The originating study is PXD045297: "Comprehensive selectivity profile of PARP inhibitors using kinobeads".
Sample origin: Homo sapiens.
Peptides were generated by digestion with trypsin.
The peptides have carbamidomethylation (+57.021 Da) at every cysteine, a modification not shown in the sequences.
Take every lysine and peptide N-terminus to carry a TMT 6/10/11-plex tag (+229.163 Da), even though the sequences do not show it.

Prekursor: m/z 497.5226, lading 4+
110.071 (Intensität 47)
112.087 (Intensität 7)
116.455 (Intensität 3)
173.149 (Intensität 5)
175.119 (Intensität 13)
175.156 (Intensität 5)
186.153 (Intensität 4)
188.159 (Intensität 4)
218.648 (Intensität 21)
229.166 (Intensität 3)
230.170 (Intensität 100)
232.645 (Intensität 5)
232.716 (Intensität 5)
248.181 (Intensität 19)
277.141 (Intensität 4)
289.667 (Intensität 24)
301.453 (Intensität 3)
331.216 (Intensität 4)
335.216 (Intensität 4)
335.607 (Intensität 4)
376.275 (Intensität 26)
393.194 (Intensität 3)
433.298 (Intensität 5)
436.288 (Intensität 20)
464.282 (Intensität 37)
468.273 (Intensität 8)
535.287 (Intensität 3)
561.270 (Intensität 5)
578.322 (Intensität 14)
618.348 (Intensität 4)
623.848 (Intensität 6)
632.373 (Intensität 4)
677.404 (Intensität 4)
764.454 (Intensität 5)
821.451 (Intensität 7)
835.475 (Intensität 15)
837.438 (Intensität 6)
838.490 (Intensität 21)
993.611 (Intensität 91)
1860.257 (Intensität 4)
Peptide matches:
  PHNVM[+15.9949]IDHEHRK | near certain, 99%
Molecular formula: C80[13C]8H141N25[15N]2O23S; Theoretical neutral mass: 1986.0623 Da; Precursor mass error: -0.5 ppm; Explained intensity: 52%; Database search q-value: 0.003; Observed mass: 1986.061 Da; Order not fixed by the main ion series: P1-H2, M5-D7, H8-E9, H10-R11
Interpreted peaks: 376.275: y1 | 335.216: y3²⁺ | 468.273: y5²⁺ | 464.282: b2 | 232.645: b2²⁺ | 578.322: b3 | 289.667: b3²⁺ | 677.404: b4 | 436.288: a2 | 110.071: H immonium | 112.087: R-NH3 immonium | 230.170: cleaved tag